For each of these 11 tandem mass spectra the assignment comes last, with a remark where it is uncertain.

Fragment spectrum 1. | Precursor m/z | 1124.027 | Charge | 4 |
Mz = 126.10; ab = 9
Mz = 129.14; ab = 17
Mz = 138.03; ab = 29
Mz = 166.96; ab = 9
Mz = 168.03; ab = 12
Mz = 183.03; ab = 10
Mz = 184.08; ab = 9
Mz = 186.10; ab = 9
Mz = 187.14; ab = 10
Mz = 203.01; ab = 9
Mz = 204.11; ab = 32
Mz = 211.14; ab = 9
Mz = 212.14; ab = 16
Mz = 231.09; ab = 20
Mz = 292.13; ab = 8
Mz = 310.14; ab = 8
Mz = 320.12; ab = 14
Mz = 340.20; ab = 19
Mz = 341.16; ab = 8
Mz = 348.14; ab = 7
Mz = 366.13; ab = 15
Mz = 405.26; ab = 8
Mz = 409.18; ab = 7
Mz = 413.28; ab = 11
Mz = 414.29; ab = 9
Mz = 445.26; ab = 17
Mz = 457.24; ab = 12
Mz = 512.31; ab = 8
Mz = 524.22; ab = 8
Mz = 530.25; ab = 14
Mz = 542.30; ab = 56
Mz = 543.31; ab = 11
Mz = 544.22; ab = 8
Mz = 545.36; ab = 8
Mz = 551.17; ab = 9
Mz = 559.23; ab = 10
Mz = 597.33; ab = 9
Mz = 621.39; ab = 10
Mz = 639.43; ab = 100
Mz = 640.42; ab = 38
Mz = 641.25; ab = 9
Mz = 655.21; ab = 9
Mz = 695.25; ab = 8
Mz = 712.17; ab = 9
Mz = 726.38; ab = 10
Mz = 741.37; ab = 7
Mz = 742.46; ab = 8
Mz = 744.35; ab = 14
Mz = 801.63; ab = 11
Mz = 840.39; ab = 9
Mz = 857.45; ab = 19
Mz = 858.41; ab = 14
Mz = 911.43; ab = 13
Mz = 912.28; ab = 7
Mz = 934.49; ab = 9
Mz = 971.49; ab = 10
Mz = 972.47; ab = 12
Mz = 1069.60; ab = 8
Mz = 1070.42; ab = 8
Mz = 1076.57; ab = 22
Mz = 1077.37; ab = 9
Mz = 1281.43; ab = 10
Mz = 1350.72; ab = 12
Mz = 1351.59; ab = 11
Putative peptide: unidentified

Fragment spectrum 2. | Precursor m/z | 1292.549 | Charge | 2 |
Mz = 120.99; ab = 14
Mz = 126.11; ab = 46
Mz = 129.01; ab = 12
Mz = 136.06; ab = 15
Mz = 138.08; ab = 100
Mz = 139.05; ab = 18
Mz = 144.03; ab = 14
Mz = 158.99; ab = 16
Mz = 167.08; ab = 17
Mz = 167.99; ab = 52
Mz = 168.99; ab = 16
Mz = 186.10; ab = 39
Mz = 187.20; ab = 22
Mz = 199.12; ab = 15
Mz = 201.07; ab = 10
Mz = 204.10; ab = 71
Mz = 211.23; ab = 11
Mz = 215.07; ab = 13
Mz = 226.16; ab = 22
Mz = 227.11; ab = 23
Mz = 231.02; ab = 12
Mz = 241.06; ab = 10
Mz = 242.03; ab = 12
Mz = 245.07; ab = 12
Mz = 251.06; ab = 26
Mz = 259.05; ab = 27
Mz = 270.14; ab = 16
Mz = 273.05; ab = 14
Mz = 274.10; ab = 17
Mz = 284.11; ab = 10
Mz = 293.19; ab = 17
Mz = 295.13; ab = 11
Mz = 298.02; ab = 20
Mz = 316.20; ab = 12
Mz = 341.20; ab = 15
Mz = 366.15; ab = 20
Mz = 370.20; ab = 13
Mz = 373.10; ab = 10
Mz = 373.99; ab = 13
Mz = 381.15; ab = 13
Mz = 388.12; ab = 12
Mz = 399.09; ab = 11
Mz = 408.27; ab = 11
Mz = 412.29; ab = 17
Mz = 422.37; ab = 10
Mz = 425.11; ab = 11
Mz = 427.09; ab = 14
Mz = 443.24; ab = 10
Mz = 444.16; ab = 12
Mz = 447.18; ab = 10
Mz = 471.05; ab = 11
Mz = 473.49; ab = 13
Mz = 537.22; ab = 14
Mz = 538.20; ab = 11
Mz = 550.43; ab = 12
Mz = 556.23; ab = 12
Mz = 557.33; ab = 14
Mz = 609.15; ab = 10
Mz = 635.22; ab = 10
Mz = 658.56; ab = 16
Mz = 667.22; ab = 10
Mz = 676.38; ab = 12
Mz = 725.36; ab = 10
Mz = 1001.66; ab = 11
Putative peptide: none found

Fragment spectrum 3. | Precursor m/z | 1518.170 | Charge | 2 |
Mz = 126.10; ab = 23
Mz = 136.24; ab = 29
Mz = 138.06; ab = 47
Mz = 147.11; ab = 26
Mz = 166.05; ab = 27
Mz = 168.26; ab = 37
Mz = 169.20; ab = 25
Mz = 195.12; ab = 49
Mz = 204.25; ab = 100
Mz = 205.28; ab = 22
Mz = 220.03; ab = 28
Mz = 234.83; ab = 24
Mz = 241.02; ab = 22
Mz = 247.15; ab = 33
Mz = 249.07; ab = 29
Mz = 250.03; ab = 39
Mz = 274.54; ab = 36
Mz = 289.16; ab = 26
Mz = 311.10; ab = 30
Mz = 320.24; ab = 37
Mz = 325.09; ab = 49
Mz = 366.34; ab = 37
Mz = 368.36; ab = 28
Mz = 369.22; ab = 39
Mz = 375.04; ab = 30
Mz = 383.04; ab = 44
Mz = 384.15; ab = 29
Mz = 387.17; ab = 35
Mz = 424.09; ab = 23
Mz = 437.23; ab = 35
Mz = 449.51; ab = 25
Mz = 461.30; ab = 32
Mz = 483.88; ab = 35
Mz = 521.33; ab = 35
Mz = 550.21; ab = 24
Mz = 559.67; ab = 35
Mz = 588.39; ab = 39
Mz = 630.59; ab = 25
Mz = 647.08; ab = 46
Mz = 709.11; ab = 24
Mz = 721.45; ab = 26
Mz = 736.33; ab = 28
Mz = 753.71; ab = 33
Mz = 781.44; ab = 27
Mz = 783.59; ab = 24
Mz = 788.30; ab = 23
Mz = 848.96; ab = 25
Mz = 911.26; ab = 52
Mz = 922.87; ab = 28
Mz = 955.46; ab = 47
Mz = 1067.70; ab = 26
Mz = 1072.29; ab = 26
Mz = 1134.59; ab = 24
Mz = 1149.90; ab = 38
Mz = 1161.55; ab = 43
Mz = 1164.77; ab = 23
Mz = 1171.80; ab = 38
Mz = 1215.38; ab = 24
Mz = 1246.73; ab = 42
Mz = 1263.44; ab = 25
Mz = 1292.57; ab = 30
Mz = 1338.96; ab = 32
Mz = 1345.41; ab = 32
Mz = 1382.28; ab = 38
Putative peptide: unassigned

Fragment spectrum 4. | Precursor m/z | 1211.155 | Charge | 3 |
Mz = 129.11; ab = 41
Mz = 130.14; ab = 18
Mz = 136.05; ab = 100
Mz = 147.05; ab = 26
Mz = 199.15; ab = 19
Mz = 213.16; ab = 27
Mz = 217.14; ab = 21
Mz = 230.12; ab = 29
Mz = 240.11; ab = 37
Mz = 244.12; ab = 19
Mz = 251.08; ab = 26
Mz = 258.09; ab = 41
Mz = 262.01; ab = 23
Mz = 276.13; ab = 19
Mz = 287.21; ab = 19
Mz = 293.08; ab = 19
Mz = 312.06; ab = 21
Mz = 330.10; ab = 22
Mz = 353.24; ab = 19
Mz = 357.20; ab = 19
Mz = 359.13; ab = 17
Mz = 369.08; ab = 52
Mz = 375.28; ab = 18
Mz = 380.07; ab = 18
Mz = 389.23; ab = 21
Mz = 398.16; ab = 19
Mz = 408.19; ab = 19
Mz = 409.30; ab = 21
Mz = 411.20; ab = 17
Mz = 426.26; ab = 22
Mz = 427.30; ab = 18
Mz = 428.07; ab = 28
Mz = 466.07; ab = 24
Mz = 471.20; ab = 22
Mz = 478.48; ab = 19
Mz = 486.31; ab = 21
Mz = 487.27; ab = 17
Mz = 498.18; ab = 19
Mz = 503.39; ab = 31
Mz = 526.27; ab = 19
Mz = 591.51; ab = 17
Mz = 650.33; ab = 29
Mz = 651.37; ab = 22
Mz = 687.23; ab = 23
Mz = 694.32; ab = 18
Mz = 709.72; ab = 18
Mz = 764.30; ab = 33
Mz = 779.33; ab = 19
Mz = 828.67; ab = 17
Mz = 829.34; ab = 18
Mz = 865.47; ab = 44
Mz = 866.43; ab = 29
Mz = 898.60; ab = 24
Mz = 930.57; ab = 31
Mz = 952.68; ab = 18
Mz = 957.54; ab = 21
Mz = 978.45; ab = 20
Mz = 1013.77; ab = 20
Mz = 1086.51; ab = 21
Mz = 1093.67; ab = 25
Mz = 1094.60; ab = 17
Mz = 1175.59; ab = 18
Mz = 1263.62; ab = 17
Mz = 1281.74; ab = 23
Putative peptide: unidentified

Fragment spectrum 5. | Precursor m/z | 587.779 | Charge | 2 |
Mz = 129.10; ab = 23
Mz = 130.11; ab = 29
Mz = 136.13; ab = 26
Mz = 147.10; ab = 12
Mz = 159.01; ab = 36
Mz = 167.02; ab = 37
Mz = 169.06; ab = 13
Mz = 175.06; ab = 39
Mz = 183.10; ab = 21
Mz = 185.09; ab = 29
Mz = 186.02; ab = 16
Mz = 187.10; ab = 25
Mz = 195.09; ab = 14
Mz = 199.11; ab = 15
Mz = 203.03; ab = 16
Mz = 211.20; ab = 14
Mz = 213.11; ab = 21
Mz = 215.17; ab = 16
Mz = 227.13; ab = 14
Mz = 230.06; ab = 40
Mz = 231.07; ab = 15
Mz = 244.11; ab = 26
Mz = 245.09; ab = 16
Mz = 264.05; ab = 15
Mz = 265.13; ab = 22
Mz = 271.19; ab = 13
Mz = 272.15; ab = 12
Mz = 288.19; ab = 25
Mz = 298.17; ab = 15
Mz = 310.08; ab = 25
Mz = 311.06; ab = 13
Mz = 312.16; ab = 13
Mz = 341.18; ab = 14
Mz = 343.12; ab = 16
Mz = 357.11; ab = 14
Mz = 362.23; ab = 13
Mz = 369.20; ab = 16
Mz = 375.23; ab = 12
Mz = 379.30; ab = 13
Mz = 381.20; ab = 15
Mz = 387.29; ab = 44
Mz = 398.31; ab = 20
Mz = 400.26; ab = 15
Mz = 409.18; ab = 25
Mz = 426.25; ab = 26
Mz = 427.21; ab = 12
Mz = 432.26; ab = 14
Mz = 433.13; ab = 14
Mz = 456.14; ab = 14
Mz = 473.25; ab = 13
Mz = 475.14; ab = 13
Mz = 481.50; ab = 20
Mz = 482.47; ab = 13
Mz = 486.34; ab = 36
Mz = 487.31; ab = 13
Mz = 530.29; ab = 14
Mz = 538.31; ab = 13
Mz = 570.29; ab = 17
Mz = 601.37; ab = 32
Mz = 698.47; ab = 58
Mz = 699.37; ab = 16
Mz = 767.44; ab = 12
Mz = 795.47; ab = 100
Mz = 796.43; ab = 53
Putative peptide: [-17.0265]-QTPS[+79.9663]PDVVLR
Reliability: confident, 99%
Modified residues: ammonia loss on the N-terminus and phosphorylation on S4 | Chemical formula: C48H80N13O19P | Calculated mass: 1173.5431 Da | Protein: LIM and calponin homology domains-containing protein 1 (Limch1, Q3UH68)
Peaks accounted for: y1+ at 175.06, y2+ at 288.19, y3+ at 387.29, y4+ at 486.34, y5+ at 601.37, y6+ at 698.47, b2+ at 213.11, b3+ at 310.08, y2-NH3+ at 271.19, y7-H3PO4+ at 767.44, b2-H2O+ at 195.09, a2+ at 185.09, y4+ isotope at 487.31, y6+ isotope at 699.37

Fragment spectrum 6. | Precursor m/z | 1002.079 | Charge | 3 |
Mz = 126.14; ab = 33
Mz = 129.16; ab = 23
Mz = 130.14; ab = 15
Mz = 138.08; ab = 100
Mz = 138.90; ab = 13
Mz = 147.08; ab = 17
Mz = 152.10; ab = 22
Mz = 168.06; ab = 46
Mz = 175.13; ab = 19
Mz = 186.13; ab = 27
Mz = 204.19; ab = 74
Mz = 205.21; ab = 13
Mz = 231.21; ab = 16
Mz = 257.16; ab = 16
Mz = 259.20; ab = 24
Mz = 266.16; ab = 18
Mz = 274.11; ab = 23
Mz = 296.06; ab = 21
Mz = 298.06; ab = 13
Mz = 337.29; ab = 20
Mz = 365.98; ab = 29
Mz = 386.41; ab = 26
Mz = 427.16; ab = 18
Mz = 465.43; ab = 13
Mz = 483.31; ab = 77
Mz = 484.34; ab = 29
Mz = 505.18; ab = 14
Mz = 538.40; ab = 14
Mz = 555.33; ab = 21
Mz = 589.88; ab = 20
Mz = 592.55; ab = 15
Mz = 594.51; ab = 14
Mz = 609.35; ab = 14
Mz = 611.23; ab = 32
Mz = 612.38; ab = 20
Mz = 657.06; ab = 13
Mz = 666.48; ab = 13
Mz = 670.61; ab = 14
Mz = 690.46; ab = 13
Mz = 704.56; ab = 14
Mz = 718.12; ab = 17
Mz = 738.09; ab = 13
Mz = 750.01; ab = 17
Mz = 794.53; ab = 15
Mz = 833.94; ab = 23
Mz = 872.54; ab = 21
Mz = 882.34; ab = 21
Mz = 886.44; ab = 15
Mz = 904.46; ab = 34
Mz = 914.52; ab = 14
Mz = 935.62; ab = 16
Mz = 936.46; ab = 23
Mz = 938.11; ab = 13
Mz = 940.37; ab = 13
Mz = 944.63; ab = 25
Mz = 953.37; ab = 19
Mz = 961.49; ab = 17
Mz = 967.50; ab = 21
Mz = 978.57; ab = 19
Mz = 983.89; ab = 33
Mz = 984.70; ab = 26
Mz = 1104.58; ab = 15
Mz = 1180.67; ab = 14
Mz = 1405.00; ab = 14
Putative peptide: unknown

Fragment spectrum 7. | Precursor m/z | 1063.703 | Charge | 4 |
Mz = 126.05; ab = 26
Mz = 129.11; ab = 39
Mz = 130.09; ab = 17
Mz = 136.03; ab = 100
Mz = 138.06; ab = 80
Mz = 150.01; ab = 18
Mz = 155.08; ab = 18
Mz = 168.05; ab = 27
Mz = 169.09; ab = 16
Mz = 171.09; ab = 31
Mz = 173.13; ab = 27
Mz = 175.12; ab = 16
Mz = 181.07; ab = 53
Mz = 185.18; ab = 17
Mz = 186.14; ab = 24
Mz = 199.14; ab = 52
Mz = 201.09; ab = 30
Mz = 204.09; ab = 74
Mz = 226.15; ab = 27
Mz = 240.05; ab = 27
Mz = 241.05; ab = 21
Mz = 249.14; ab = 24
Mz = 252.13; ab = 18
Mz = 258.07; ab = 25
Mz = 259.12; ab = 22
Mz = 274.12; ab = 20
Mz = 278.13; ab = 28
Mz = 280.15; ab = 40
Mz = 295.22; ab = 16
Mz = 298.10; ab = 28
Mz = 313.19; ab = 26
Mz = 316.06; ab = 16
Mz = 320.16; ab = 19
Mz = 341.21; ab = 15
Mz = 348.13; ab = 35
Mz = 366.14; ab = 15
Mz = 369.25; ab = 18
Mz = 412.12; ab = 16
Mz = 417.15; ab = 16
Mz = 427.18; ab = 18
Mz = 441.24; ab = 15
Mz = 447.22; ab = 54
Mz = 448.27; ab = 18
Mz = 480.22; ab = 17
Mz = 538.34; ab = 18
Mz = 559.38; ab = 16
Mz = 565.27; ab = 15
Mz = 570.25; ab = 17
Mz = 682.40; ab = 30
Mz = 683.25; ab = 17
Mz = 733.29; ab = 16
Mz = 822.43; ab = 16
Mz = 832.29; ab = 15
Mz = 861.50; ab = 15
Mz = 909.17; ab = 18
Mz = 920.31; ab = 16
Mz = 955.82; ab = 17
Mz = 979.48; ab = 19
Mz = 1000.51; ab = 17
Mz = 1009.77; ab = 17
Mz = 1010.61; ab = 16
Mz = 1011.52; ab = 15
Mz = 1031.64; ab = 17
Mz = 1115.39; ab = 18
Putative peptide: not identified

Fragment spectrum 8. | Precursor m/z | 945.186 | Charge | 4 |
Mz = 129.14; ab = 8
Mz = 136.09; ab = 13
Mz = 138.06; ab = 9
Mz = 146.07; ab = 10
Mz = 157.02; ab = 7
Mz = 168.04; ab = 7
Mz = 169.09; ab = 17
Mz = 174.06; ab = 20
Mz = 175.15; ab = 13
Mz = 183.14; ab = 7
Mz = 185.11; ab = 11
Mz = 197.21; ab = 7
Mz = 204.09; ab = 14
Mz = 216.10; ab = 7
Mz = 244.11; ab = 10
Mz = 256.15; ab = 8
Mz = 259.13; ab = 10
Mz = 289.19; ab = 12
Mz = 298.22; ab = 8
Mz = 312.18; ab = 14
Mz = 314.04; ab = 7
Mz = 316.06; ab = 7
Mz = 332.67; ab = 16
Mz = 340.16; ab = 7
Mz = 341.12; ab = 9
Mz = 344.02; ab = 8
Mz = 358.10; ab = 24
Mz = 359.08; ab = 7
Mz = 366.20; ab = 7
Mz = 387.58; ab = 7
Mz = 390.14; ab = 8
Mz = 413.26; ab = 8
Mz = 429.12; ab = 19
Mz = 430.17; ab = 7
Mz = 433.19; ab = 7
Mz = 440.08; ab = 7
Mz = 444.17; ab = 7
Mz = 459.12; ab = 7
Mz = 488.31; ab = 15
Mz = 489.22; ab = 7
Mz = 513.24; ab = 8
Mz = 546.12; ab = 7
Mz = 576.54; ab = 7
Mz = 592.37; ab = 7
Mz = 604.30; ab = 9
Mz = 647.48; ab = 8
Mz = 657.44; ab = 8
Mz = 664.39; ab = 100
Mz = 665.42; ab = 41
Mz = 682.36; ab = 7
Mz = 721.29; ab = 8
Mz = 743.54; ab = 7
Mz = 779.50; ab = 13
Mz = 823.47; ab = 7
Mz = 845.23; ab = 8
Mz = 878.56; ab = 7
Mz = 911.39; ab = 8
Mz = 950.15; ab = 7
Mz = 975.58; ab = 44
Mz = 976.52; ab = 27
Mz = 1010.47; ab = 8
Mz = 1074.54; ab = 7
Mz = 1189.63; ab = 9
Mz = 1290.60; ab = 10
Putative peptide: unknown

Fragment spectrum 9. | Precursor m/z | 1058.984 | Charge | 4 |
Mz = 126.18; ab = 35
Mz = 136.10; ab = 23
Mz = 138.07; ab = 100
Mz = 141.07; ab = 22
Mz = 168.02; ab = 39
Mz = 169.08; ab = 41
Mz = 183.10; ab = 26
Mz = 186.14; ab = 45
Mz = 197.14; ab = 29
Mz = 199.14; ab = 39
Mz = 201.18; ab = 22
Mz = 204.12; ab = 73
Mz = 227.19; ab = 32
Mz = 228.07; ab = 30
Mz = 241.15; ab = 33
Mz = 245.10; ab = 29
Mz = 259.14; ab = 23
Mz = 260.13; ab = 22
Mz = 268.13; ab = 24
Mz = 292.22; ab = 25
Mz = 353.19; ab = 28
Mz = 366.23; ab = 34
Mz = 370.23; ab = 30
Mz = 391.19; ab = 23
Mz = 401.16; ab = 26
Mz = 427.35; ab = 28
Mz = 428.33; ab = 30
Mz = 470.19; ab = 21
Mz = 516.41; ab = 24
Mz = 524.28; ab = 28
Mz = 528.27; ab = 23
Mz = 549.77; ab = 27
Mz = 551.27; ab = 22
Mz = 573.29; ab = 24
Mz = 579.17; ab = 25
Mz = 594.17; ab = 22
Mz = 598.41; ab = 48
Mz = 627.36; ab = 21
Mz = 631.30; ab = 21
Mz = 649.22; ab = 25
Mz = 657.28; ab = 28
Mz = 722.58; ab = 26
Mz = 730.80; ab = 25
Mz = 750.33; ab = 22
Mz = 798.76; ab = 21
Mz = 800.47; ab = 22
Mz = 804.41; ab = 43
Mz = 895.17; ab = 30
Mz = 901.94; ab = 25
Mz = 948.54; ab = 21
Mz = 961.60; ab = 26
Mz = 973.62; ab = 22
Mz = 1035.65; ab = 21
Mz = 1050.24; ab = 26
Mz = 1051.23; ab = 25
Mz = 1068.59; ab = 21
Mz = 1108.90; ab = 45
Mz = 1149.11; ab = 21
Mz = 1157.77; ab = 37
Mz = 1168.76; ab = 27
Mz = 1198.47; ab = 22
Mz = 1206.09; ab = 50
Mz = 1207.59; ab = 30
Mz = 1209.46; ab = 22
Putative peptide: none found

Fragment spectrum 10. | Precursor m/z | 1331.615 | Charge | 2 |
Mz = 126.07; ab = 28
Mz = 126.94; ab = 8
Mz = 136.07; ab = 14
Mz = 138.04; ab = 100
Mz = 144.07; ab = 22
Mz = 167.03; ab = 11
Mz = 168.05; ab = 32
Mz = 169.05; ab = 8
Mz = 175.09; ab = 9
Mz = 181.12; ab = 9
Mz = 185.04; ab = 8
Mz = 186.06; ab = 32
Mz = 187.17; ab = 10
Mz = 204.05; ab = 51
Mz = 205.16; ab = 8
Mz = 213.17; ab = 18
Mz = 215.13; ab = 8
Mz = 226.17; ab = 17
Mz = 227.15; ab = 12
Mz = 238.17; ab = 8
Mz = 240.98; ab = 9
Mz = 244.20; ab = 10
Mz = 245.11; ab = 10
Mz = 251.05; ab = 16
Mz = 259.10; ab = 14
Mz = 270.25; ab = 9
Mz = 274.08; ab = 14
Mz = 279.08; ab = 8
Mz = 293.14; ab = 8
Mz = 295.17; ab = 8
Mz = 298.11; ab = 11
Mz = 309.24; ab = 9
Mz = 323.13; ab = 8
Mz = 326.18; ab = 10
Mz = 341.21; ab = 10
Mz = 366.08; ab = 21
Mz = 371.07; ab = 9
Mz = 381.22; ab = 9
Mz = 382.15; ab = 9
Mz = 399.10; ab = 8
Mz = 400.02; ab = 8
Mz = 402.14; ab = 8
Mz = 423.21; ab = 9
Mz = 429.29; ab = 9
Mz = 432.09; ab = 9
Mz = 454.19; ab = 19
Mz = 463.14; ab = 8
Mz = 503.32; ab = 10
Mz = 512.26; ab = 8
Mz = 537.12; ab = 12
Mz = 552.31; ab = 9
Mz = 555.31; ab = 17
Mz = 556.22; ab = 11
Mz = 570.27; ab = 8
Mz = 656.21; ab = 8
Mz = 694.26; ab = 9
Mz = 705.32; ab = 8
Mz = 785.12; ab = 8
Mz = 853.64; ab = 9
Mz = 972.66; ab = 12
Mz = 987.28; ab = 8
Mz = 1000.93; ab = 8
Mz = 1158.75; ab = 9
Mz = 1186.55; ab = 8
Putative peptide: no peptide assigned

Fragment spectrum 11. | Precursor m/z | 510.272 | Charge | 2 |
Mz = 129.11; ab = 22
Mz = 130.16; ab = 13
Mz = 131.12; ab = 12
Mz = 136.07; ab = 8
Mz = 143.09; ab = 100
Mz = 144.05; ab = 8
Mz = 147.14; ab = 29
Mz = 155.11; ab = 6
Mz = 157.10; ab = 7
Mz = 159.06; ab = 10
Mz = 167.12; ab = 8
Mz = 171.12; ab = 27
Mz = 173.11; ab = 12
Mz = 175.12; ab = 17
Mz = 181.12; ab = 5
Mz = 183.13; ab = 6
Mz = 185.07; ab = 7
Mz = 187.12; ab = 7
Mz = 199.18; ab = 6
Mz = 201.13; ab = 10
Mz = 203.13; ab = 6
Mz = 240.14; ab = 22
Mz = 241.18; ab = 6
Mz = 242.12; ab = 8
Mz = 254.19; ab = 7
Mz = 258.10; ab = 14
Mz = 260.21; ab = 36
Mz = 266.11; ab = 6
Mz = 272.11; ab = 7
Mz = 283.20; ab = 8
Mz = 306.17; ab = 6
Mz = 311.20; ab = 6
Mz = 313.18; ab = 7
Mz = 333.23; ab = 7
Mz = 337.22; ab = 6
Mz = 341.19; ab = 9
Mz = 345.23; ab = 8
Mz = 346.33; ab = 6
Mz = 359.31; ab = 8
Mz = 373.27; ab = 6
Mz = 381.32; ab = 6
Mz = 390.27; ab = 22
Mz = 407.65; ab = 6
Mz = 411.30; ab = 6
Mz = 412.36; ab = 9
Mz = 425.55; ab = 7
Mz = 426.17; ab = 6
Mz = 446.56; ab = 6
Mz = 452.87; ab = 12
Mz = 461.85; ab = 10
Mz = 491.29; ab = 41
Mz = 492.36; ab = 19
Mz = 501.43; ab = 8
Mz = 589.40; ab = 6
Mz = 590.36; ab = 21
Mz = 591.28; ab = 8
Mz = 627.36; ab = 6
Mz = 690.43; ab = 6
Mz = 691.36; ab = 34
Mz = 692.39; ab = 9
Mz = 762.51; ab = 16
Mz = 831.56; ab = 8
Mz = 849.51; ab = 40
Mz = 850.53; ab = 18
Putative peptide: K[+42.0106]SAAEKESK
Reliability: leaning, 70%
Runners-up: [+42.0106]-KSAAEKESK (doubtful, 30%)
Peaks accounted for (first sequence): y1+ at 147.14, y4+ at 491.29, y6+ at 691.36, y7+ at 762.51, y8+ at 849.51, b2+ at 258.10, y1-H2O+ at 129.11, y3-H2O+ at 345.23, b2-H2O+ at 240.14, b3-H2O+ at 311.20, a1+ at 143.09, p-H2O++ at 501.43, y6+ isotope at 692.39, y8+ isotope at 850.53

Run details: The material is from Mus musculus. For these measurements the instrument was Orbitrap Fusion Lumos. The fragment scans are low resolution (about ±0.5 m/z).